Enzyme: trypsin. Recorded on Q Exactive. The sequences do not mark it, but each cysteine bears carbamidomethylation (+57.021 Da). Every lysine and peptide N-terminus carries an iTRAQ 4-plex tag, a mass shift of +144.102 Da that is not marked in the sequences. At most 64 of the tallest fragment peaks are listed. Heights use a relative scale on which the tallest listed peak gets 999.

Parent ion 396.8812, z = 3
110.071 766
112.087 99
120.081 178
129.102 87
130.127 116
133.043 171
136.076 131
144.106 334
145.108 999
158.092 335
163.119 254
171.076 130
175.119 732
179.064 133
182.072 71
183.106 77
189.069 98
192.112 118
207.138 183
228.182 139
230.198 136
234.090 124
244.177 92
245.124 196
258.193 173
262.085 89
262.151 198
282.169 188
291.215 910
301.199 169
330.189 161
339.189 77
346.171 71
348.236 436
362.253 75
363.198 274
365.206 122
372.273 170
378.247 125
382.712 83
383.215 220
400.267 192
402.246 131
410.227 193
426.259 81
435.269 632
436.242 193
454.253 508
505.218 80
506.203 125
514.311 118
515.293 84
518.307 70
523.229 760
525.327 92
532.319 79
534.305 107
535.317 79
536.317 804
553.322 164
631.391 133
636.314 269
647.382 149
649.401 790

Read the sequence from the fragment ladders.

The precursor at m/z 396.8812 with charge 3+ has a neutral mass of 1187.622 Da.

y ions, from the C-terminus, starting at water plus a proton (19.018):
y1 175.119: +156.101 = R
y2 262.151: +87.032 = S
y3 363.198: +101.047 = T
y4 523.229: +160.031 = C(+57.02)
y5 636.314: +113.085 = L/I
Step from the final y ion to the whole peptide (MH+): 552.32 = an unassigned stretch

The b ions, taken from the N-terminus, build up from a proton (1.007):
b1 282.169: +281.162 = H with the terminal +144.10
b2 383.215: +101.046 = T
b3 454.253: +71.038 = A
b4 553.322: +99.069 = V

The matched peptide reads HTAVICTSR and has a calculated mass of 1187.620 Da. Caveat: nothing in these steps tells L from I.

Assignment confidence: secure, 99%
Peak labels: 110.071 = imm(H), 112.087 = imm(R-NH3), 133.043 = imm(C(cam)), 145.108 = cleaved tag, 158.092 = y1-NH3, 175.119 = y1, 183.106 = b2-H2O^2, 192.112 = b2^2, 245.124 = y2-NH3, 262.151 = y2, 282.169 = b1, 346.171 = y3-NH3, 363.198 = y3, 365.206 = b2-H2O, 383.215 = b2, 426.259 = a3, 436.242 = b3-H2O, 454.253 = b3, 505.218 = y4-H2O, 506.203 = y4-NH3, 523.229 = y4, 525.327 = a4, 553.322 = b4, 636.314 = y5